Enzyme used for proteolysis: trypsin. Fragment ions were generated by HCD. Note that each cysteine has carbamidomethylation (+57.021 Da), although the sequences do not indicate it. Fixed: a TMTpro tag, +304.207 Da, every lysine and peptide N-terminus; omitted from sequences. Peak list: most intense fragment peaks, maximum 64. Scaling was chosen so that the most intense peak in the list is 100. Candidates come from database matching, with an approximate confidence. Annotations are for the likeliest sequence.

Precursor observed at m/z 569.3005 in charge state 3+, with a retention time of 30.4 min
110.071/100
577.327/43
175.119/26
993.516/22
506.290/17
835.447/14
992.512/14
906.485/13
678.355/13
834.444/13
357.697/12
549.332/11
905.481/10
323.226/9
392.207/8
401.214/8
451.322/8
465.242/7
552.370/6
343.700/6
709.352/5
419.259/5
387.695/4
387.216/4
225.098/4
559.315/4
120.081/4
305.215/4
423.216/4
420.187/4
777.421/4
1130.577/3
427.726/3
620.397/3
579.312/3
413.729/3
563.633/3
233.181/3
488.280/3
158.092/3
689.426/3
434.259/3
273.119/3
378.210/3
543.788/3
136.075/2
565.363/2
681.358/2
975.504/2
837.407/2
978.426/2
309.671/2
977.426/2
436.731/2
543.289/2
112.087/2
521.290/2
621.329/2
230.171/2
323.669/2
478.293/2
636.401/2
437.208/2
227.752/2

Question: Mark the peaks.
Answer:
- 175.119: y1 +R
- 437.208: y3 +FD
- 621.329: y5 +AI
- 678.355: y6 +G
- 777.421: y7 +V
- 834.444: y8 +G
- 905.481: y9 +A
- 992.512: y10 +S
- 419.259: b1 +N
- 506.290: b2 +S
- 577.327: b3 +A
- 357.697: b4^2 +H
- 401.214: b5^2 +S
- 436.731: b6^2 +A
- 465.242: b7^2 +G
- 543.289: b9^2 +VG
- 158.092: y1-NH3
- 273.119: y2-NH3
- 420.187: y3-NH3
- 975.504: y10-NH3
- 488.280: b2-H2O
- 559.315: b3-H2O
- 392.207: b5-H2O^2
- 427.726: b6-H2O^2
- 478.293: a2
- 549.332: a3
- 563.633: precursor-NH3^3
- 225.098: int HS
- 110.071: imm(H)
- 112.087: imm(R-NH3)
- 120.081: imm(F)
- 305.215: intact tag
- 543.788: b9^2 isotope

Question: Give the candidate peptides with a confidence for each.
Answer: NSAHSAGVGAIFDR (99%)

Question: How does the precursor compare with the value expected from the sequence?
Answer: The error is -4.2 ppm relative to the theoretical m/z of 569.3029.

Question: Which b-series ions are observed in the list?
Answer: b1, b2, b3, b4, b5, b6, b7 and b9.